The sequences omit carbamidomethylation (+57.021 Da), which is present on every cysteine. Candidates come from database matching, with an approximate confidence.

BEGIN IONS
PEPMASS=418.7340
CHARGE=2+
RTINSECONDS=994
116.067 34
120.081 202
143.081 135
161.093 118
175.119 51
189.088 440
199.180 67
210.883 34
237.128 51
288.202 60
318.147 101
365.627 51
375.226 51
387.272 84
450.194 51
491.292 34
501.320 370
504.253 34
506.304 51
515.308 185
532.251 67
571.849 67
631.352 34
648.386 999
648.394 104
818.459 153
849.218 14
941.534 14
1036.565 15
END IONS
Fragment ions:
175.12  y1
288.20  y2
387.27  y3
501.32  y4
648.39  y5
375.23  y6^2
189.09  b2
450.19  b4
631.35  y5-NH3
318.15  b3-H2O
161.09  a2
120.08  F immonium
Top hit: STFNVLR
Probability correct: 99%
Competing matches: none found
PTMs: none
Chemical formula: C37H61N11O11
Monoisotopic mass: 835.4552 Da
Backbone bonds with an ion: 6 of 6
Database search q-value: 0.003
Order taken from the database: none

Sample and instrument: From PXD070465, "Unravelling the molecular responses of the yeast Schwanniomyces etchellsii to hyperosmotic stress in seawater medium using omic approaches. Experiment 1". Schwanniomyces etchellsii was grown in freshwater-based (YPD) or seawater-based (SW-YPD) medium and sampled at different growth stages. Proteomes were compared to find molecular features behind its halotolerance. Experimental condition: organism: Schwanniomyces etchellsii; strain: CECT 11406; material: yeast cells. Protein cleavage by trypsin. Note that the instrument was TripleTOF 6600+.